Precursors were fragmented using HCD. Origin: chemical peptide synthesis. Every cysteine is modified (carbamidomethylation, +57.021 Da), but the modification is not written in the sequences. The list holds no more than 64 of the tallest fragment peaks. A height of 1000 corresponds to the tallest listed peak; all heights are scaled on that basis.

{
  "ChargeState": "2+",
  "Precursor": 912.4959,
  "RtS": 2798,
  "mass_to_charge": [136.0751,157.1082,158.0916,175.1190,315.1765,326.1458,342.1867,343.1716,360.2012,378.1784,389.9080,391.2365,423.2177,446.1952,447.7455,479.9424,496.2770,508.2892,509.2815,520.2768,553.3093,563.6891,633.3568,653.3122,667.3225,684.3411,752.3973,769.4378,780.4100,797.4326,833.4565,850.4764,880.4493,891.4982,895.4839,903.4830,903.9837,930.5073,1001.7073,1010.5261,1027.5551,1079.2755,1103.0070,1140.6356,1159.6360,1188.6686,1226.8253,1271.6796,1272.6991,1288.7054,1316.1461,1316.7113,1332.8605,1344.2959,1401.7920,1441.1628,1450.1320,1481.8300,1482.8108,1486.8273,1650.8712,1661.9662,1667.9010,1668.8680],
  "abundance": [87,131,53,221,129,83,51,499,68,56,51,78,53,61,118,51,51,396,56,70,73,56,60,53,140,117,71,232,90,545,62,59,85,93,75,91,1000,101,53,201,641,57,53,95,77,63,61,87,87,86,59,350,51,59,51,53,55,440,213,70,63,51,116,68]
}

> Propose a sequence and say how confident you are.
RGEPLMLPPPVELGYR (confident)

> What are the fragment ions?
136.08 is imm(Y) | 157.11 is y1-18 | 158.09 is y1-17 | 175.12 is y1 | 315.18 is a3 | 326.15 is b3-17 | 342.19 is PLM internal | 343.17 is b3 | 378.18 is y3-17 | 391.24 is PPPV internal | 447.75 is b8^2+ | 496.28 is b9^2+ | 508.29 is y4 | 520.28 is PPPVE internal | 553.31 is b5 | 633.36 is PPPVEL internal | 667.32 is b6-17 | 684.34 is b6 | 769.44 is a7 | 780.41 is b7-17 | 797.43 is b7 | 833.46 is y7 | 903.48 is p-18^2+ | 903.98 is p-17^2+ | 930.51 is y8 | 1010.53 is y9-17 | 1027.56 is y9 | 1140.64 is y10 | 1271.68 is y11 | 1288.71 is a12 | 1316.71 is b12 | 1481.83 is y13 | 1486.83 is b14 | 1650.87 is y15-17 | 1667.90 is y15

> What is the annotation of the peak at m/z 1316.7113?
m/z 1316.7113 is due to b12, that is, the first 12 residues (RGEPLMLPPPVE), charge 1+.

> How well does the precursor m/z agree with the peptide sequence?
Computed m/z 912.4955, giving +0.5 ppm error.